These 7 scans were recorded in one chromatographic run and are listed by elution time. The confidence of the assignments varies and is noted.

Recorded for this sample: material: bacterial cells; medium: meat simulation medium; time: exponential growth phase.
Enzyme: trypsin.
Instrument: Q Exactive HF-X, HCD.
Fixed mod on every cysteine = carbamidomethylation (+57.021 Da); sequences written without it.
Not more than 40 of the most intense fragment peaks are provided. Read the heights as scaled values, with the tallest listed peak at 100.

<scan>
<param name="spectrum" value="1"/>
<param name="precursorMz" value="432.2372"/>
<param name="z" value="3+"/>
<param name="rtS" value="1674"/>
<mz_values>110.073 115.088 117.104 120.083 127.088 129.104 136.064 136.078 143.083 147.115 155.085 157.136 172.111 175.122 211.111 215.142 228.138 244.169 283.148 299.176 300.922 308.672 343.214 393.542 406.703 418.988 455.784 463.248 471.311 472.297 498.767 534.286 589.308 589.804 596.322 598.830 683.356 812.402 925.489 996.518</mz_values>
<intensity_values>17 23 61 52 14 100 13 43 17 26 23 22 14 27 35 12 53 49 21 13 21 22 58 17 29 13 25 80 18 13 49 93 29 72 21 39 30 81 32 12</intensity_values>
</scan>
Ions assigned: 175.12 y1+ +R, 343.21 y3+ +PA, 172.11 y3++, 471.31 y4+ +K, 683.36 y6+ +N(-nh3)D, 812.40 y7+ +E, 406.70 y7++, 925.49 y8+ +L, 463.25 y8++, 996.52 y9+ +A, 498.77 y9++, 534.29 y10++ +A, 228.14 b2+ +VQ, 299.18 b3+ +A, 589.31 y11-H2O++, 589.80 y11-NH3++, 211.11 b2-NH3+, 115.09 internal-AA-CO, 143.08 internal-AA
Peptide: VQAALEN(-nh3)DKPAR, more likely than not

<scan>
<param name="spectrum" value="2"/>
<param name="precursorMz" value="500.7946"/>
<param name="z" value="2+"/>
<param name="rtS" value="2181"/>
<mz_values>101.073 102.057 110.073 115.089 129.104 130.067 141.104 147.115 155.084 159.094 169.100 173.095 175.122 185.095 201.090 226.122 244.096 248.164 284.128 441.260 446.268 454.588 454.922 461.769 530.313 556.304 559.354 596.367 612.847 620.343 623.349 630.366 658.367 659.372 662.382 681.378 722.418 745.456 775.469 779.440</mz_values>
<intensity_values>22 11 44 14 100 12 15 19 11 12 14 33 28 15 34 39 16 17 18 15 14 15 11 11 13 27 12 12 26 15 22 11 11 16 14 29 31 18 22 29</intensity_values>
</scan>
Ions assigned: 147.12 y1+ +K, 248.16 y2+ +T, 662.38 y6+, 775.47 y7+ +I, 226.12 b2+ +PQ, 129.10 y1-H2O+, 101.07 Q immonium, 102.06 E immonium
Peptide: PQIATLETK, more likely than not

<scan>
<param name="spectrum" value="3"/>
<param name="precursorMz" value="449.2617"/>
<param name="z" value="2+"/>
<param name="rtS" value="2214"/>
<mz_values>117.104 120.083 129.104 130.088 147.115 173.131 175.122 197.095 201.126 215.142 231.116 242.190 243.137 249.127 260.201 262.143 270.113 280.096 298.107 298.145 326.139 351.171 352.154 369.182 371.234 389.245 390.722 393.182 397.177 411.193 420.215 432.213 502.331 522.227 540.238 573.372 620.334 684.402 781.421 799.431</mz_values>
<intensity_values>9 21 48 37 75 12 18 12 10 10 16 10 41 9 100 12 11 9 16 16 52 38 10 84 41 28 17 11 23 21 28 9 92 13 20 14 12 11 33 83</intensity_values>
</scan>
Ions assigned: 147.12 y1+ +K, 260.20 y2+ +I, 389.25 y3+ +E, 502.33 y4+ +L, 573.37 y5+ +A, 684.40 y6+ +E(-h2o), 129.10 y1-H2O+, 130.09 y1-NH3+, 242.19 y2-H2O+, 371.23 y3-H2O+, 781.42 y7-NH3+, 390.72 y7-H2O++, 197.10 b2-NH3+, 215.14 internal-LE-CO, 243.14 internal-LE
Peptide: VNE(-h2o)ALEIK, highly likely
Mods: dehydration on E3

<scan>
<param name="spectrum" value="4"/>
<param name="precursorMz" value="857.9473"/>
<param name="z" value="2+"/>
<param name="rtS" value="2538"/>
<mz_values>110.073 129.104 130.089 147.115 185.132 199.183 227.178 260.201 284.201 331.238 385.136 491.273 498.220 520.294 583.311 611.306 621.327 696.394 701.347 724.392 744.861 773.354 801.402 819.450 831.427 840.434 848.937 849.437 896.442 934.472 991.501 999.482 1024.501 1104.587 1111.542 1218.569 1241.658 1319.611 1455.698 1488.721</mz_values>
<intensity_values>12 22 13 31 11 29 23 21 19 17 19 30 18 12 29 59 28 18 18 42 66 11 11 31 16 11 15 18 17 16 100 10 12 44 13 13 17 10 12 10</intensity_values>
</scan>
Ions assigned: 147.12 y1+ +K, 260.20 y2+ +I, 331.24 y3+ +A, 491.27 y4+ +C, 819.45 y8+, 934.47 y9+ +N(deam), 991.50 y10+ +G, 1104.59 y11+ +I, 1241.66 y12+ +H, 621.33 y12++, 701.35 y13++ +C, 1488.72 y14+ +S, 744.86 y14++, 801.40 y15++ +I, 227.18 b2+ +II, 611.31 b5+ +SCH, 724.39 b6+ +I, 896.44 b8+ +GN(deam), 1024.50 b10+ +GA, 1111.54 b11+ +S, 1455.70 b14+ +ICA, 129.10 y1-H2O+, 130.09 y1-NH3+, 199.18 a2+, 583.31 a5+, 696.39 a6+, 848.94 precursor-H2O++, 849.44 precursor-NH3++, 185.13 internal-AI, 385.14 internal-SCH, 498.22 internal-ISCH, 110.07 H immonium
Peptide: IISCHIGN(deam)GASICAIK, almost certain
Mods: deamidation on N8

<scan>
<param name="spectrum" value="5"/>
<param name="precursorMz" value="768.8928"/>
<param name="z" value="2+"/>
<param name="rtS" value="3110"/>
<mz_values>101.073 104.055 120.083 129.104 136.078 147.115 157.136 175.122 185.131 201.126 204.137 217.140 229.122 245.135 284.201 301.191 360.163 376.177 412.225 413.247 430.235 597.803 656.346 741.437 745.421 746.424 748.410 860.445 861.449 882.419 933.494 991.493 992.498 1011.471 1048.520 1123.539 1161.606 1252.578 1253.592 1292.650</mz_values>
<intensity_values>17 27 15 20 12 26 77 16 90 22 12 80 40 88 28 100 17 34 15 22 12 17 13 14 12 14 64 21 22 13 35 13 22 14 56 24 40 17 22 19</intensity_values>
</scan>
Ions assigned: 147.12 y1+ +K, 204.14 y2+ +G, 301.19 y3+ +P, 430.24 y4+ +E, 745.42 y7+ +TTL, 860.45 y8+ +D, 991.49 y9+ +M, 185.13 b2+ +AI, 284.20 b3+ +V, 413.25 b4+ +E, 129.10 y1-H2O+, 412.23 y4-H2O+, 157.14 a2+, 360.16 internal-VEM, 104.06 M immonium, 746.42 y7+ isotope, 861.45 y8+ isotope, 992.50 y9+ isotope
Peptide: AIVEMMDTTLEPGK isolated at M+2, almost certain
Mods: none

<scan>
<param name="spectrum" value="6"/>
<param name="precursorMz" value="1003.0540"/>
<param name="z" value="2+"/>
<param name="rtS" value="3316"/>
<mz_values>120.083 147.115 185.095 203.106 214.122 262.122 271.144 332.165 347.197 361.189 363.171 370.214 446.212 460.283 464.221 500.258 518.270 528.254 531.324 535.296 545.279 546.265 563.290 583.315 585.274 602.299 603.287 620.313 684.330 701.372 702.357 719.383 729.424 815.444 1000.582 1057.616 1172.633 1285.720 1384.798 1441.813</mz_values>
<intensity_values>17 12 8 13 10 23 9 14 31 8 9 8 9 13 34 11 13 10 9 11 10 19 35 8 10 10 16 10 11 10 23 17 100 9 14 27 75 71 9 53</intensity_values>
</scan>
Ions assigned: 147.12 y1+ +K, 347.20 y3+ +AE, 460.28 y4+ +I, 531.32 y5+ +A, 729.42 y7+ +PT, 1000.58 y10+ +GTI, 1172.63 y12+ +N(deam)G, 1285.72 y13+ +I, 1384.80 y14+ +V, 1441.81 y15+ +G, 203.11 b2+ +TT, 464.22 b4+ +FN, 563.29 b5+ +V, 620.31 b6+ +G, 719.38 b7+ +V, 185.10 b2-H2O+, 332.17 b3-H2O+, 446.21 b4-H2O+, 545.28 b5-H2O+, 546.27 b5-NH3+, 602.30 b6-H2O+, 603.29 b6-NH3+, 701.37 b7-H2O+, 702.36 b7-NH3+, 815.44 b8-NH3+, 535.30 a5+, 214.12 internal-NV, 262.12 internal-FN, 271.14 internal-NVG, 361.19 internal-FNV, 363.17 internal-TFN, 370.21 internal-NVGV, 583.32 internal-PTAIAE, 120.08 F immonium
Peptide: TTFNVGVIN(deam)GGTIPTAIAEK isolated at M+1, highly likely
Mods: deamidation on N9

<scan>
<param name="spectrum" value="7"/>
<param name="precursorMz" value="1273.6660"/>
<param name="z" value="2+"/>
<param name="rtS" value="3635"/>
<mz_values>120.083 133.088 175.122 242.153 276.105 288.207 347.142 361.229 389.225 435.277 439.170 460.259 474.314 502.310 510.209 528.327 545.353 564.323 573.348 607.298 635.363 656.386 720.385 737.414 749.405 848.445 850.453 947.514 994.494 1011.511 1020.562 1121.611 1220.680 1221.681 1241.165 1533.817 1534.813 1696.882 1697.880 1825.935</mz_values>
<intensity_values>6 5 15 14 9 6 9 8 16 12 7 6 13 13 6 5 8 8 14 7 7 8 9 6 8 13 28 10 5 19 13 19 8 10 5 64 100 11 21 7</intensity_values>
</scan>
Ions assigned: 175.12 y1+ +R, 288.21 y2+ +I, 435.28 y3+ +F, 564.32 y4+ +E, 635.36 y5+ +A, 749.41 y6+ +N, 850.45 y7+ +T, 1020.56 y9+ +GI, 1121.61 y10+ +T, 1220.68 y11+ +V, 1533.82 y14+ +PSE, 1696.88 y15+ +Y, 242.15 b3+ +AGL, 389.23 b4+ +F, 502.31 b5+ +L, 573.35 b6+ +A, 720.39 b7+ +M(ox), 848.45 b8+ +Q, 1011.51 b9+ +Y, 656.39 b7-CH4SO+, 947.51 b9-CH4SO+, 994.49 b9-NH3+, 361.23 a4+, 474.31 a5+, 545.35 a6+, 276.11 internal-M(ox)Q, 347.14 internal-AM(ox)Q, 439.17 internal-M(ox)QY, 510.21 internal-AM(ox)QY, 120.08 F immonium, 1221.68 y11+ isotope, 1534.81 y14+ isotope, 1697.88 y15+ isotope
Peptide: AGLFLAM(ox)QYPSEVTGITNAEFIR isolated at M+2, almost certain
Mods: oxidation on M7